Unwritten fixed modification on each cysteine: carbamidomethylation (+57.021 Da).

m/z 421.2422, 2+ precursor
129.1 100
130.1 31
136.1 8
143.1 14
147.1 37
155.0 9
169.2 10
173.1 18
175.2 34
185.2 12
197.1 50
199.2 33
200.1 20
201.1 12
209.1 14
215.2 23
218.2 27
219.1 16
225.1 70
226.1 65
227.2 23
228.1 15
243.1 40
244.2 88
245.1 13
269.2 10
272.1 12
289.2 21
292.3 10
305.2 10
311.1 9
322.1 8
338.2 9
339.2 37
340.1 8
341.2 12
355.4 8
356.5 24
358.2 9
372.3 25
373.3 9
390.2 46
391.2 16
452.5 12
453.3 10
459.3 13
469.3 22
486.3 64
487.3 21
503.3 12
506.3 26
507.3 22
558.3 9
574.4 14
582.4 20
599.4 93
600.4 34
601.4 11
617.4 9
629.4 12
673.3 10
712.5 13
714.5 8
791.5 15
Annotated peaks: 147.1: y1 +K, 599.4: y5, 243.1: b2 +QN, 469.3: b4 +PE, 582.4: b5 +L, 129.1: y1-H2O, 355.4: y3-H2O, 225.1: b2-H2O, 322.1: b3-H2O, 215.2: a2, 600.4: y5 M+1
Rank 1: QNPELLK
Estimated confidence: tentative, 40%
Other contenders: Q(+0.98)PQGGILK (speculative, 15%)

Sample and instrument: The material is from Homo sapiens. The study builds a network of genetic interactions of Eph receptors and ephrins in cancer and validates it by focusing on EPHB6. Proximity biotinylation (BioID) in HEK293 cells compares EPHB6-BirA*-FLAG bait against a YFP-BirA*-FLAG control to find EPHB6-proximal proteins, such as ErbB family receptors. Recorded for this sample: strain: HEK293 Flp-In T-REx; material: cells; extract: streptavidin pulldown (BioID). What were the spectra measured on? Orbitrap Fusion. Fragment masses are of low resolution, good to about 0.5 m/z.